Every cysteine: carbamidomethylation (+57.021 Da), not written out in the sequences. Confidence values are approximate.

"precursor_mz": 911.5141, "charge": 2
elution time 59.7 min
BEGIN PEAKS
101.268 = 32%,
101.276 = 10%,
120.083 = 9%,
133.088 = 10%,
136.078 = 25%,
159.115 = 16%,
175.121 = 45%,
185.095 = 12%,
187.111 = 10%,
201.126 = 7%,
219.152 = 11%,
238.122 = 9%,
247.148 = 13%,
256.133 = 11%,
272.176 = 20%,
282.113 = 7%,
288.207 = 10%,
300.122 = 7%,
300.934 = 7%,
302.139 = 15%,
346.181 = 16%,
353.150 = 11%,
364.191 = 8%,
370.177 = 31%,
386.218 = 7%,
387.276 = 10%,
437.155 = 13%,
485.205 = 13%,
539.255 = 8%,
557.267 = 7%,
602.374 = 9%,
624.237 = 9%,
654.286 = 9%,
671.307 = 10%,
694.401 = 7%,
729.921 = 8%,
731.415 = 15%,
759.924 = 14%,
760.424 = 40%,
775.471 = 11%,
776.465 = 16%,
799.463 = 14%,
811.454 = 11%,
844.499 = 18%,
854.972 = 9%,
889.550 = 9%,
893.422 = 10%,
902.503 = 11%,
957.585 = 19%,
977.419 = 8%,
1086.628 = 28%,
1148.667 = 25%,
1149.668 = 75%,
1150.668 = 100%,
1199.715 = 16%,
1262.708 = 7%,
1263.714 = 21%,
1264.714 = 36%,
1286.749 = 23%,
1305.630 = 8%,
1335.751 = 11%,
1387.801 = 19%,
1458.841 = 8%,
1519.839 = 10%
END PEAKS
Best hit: ISYATSLELLEEAVKR - confident, 99%
Calculated monoisotopic mass: 1820.9884 Da | Mass error: +13.9 ppm | Share of listed intensity explained: 29% | Bond coverage: 12 of 15 | Protein match: Aminotransferase (aspB, A0A1D2K806) | Protein positions: 371-386 | Species: Brochothrix thermosphacta | Observed mass: 1821.014 Da
Annotation:
mz,ion
136.078,Imm-Y
175.121,y1
201.126,b2
346.181,b3-H2O
364.191,b3
602.374,y5
694.401,y12++
729.921,y13++
731.415,y6
811.454,y14++
844.499,y7
854.972,y15++
902.503,precursor-H2O++
957.585,y8
1086.628,y9
1199.715,y10
1286.749,y11
1387.801,y12
1458.841,y13
Likely interfering peptide: SVDPSANPYLSMAVVLR (2+, m/z 909.99): b2 187.111, y2 288.207, b3 302.139, y3 387.276, b6 557.267, b7 671.307, y10 1148.667, y11 1262.708

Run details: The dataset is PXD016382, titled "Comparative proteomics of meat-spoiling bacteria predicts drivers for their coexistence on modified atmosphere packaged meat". Sample conditions: material: bacterial cells; medium: meat simulation medium; time: exponential growth phase. Proteins were subjected to digestion with trypsin. The spectra come from Q Exactive HF-X, and fragmentation was by HCD.